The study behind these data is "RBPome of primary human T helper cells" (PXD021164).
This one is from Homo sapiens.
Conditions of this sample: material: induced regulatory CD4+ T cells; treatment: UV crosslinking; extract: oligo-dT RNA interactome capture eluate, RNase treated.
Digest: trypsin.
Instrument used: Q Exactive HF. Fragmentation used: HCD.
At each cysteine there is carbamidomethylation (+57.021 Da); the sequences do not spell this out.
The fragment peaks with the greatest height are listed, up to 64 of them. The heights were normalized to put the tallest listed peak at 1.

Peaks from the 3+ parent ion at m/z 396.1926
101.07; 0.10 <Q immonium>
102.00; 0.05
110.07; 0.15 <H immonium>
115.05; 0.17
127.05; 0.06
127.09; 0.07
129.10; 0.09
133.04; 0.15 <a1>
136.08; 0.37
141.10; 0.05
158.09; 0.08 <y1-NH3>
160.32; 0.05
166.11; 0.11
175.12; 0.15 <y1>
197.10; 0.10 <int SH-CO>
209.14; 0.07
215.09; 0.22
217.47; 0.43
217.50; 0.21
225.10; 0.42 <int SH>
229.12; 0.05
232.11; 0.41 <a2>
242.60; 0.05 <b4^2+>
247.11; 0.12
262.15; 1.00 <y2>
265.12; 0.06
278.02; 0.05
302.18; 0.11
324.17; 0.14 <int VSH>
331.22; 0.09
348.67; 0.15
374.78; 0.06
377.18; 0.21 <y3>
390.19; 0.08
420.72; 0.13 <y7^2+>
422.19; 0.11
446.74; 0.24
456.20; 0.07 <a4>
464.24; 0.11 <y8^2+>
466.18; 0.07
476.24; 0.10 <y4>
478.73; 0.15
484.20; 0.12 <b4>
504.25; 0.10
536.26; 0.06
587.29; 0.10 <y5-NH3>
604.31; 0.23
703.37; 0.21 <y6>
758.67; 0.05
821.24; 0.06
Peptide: CVSHVQVDSR (99%)
Mods: only the fixed ones; Chemical formula: C47H79N17O17S; Monoisotopic mass: 1185.5561 Da; Error: -0.1 ppm; Matched intensity: 50%; Bond coverage: 7 of 9; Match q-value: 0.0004; Taxon: Homo sapiens; Precursor neutral mass: 1185.556 Da; Residues whose order the peaks leave open: C1-V2, V5-Q6